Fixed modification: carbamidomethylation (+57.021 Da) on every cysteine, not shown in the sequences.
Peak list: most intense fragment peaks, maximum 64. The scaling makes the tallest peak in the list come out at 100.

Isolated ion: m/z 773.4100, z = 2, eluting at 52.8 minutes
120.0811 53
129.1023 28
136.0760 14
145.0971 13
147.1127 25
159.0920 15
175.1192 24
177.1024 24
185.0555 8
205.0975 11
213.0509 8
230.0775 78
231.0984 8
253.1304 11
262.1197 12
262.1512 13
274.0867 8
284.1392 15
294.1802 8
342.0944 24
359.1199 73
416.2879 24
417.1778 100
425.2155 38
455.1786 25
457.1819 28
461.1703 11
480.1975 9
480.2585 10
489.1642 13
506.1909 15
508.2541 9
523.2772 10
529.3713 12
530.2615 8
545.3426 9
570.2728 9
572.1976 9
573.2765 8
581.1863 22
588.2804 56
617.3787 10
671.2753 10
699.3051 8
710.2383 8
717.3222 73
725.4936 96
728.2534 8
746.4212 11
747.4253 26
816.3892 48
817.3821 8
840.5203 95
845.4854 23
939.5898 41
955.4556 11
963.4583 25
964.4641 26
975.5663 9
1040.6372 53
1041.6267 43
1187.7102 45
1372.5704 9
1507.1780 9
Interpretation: DNEFTVDPVLGLVK
Confidence: 0.99
Error: -2.1 ppm
Matched intensity: 43%
Source protein: Protocadherin Fat 3 (FAT3, Q8TDW7)
Position in protein: 3386-3399
Order not fixed by the main ion series: D1-N2, P8-V9, G11-V13
Peak assignments: {"imm. F": 120.0811, "y1-H2O": 129.1023, "y1": 147.1127, "b2-NH3": 213.0509, "b2": 230.0775, "b3-NH3": 342.0944, "b3": 359.1199, "y4": 416.2879, "b4-NH3": 489.1642, "b4": 506.1909, "y5": 529.3713, "y7": 725.4936, "y8": 840.5203, "y9": 939.5898, "y10": 1040.6372, "y11": 1187.7102}

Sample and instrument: The sample was prepared from Homo sapiens. The sample was digested using trypsin. Fragmentation by HCD.